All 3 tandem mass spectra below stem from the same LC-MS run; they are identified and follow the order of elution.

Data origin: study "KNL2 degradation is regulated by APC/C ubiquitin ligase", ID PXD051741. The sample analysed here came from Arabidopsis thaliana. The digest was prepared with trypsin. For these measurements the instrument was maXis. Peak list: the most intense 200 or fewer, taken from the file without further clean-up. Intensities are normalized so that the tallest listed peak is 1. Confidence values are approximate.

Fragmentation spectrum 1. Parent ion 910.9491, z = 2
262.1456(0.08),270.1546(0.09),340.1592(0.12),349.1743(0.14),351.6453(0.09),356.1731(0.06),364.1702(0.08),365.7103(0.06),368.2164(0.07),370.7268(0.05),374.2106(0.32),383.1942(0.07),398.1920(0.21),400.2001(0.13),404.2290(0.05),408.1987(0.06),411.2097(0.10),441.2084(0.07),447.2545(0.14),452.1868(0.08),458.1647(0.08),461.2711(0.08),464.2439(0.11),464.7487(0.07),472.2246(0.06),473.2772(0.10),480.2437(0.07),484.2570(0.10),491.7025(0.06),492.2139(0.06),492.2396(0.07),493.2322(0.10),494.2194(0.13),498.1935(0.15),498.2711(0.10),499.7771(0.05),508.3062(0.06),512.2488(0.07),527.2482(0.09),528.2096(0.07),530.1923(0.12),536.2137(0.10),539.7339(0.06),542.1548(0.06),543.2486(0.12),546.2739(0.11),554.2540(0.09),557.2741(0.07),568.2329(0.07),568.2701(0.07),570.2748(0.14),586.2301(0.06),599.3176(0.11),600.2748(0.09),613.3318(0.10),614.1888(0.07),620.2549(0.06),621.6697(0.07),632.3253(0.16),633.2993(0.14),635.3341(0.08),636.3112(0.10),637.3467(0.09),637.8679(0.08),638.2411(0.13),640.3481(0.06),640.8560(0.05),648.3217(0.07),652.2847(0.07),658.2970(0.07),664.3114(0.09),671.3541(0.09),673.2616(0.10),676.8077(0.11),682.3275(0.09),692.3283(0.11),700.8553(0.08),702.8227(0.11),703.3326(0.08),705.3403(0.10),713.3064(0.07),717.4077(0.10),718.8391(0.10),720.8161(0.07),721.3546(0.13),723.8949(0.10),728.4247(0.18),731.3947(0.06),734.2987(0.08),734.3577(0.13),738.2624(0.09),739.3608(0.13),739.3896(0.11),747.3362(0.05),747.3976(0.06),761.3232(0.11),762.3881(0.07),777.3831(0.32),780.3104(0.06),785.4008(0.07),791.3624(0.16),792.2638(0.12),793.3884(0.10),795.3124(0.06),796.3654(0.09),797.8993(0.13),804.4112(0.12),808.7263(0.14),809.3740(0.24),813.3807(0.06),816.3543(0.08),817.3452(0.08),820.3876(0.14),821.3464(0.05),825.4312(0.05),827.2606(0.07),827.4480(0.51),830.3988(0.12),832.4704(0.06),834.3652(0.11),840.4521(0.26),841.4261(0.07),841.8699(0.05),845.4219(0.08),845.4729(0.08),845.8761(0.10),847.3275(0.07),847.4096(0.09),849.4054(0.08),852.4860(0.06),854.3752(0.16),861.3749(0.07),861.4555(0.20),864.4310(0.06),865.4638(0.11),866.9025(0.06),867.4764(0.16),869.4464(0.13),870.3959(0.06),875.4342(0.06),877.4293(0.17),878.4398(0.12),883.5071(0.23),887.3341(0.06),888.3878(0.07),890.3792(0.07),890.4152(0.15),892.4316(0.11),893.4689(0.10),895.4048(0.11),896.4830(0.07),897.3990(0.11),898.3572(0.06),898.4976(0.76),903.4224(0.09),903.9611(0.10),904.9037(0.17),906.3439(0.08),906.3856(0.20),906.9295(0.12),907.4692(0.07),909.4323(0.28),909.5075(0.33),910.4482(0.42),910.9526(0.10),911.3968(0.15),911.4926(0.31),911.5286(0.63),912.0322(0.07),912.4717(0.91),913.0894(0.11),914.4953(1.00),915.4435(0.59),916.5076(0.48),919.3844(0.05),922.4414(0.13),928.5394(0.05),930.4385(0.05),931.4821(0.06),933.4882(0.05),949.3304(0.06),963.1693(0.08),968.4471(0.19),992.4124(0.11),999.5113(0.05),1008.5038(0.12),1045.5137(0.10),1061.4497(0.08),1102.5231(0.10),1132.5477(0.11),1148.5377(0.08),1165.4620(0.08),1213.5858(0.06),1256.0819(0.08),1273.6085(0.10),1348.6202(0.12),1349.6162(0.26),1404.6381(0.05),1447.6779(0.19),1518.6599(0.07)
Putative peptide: LIM[Oxidation]VSESNAEVNEELK - very likely, 90%
Matched peaks: y5 (632.3253); y6 (731.3947); y8 (931.4821); y9 (1045.5137); y10 (1132.5477); y12 (1348.6202); y13 (1447.6779); b3 (374.2106); b4 (473.2772); b8 (890.4152); p²⁺ (910.9526)

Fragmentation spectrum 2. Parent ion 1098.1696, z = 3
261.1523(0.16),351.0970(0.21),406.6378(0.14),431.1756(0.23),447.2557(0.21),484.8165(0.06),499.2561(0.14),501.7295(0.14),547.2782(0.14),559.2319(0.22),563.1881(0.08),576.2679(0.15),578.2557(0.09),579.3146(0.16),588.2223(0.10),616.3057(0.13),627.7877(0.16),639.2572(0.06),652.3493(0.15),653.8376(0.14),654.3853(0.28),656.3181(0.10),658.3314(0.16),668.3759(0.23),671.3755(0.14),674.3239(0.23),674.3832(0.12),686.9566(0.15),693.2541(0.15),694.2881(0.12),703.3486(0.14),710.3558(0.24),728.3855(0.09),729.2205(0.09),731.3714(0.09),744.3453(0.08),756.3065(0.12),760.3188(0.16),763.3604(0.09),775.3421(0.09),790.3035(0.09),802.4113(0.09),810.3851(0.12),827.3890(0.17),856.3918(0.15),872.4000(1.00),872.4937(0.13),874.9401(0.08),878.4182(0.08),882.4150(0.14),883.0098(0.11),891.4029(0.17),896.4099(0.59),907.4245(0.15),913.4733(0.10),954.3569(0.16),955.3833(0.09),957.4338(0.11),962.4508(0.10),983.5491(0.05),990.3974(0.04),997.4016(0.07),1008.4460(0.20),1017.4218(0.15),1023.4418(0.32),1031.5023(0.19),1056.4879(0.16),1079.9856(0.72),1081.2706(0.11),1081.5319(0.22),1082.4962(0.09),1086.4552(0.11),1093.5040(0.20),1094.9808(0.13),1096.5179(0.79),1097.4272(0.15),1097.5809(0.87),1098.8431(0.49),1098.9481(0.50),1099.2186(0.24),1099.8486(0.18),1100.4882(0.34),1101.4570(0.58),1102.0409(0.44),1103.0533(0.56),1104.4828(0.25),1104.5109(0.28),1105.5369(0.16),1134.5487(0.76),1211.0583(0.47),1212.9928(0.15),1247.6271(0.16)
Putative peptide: SDVEQEALPSETNKDDEGTLPSM[Oxidation]ENLSVNK - very likely, 90%
Matched peaks: y2 (261.1523); y4 (447.2557); y6 (674.3832); y10 (1134.5487); y11 (1247.6271); y13²⁺ (703.3486); y22²⁺ (1211.0583); b4 (431.1756); b5 (559.2319); b8 (872.4000); b10 (1056.4879); b19²⁺ (1023.4418); b20²⁺ (1079.9856)

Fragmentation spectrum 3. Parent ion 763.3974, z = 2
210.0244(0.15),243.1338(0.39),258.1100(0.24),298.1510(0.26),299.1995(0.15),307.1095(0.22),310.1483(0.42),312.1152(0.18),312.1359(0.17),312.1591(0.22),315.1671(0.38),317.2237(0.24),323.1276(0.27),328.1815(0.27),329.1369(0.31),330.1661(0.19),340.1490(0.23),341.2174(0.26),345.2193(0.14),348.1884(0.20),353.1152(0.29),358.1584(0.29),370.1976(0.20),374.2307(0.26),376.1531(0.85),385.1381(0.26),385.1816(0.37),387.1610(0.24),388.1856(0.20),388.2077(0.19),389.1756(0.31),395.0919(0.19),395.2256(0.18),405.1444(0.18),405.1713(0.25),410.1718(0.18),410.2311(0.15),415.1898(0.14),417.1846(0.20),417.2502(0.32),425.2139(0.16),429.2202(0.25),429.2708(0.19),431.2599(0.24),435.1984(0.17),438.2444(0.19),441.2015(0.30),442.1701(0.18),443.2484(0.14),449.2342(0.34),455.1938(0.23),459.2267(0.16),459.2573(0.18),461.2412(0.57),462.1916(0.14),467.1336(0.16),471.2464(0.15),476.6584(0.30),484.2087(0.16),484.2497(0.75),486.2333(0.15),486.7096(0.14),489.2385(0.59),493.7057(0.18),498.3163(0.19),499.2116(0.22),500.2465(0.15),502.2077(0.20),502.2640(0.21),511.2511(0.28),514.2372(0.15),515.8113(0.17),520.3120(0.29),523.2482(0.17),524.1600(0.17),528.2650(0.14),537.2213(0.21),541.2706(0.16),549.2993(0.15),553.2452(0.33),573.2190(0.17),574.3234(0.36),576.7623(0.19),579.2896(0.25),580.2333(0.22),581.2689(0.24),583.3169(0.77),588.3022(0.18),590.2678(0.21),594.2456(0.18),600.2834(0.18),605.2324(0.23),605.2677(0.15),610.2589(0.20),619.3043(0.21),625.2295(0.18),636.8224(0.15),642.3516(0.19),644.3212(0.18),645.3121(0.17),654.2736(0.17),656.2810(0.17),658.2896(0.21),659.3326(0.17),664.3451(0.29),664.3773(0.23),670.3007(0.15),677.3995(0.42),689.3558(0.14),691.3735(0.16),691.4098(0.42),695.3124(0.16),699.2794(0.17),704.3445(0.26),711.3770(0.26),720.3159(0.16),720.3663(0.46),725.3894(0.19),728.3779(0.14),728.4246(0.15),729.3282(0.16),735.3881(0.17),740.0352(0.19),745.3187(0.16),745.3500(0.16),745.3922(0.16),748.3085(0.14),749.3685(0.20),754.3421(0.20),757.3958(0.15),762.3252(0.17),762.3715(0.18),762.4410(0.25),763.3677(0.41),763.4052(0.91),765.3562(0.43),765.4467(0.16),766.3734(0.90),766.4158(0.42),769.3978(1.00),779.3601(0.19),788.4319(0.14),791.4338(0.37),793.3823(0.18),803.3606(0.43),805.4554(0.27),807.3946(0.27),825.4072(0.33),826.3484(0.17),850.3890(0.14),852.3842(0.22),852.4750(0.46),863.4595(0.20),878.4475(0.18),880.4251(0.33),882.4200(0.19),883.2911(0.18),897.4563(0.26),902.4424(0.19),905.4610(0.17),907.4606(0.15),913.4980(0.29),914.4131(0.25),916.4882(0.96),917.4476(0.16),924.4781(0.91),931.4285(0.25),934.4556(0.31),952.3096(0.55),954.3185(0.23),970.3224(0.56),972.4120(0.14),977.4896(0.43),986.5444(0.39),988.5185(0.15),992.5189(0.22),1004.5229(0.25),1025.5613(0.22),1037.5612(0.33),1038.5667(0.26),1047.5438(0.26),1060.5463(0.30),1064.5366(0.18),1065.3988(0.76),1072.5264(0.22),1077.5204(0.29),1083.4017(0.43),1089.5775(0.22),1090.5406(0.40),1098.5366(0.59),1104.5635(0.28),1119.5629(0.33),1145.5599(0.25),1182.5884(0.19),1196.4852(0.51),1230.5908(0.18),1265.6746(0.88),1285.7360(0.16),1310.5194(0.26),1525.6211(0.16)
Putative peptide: LM[Oxidation]DLIVNSLYSNK - very likely, 90%
Matched peaks: y3 (348.1884); y4 (511.2511); y7 (825.4072); y8 (924.4781); y9 (1037.5612); y11 (1265.6746); b3 (376.1531); b4 (489.2385); y7-H2O (807.3946); a4 (461.2412); p²⁺ (763.4052); y9 M+1 (1038.5667)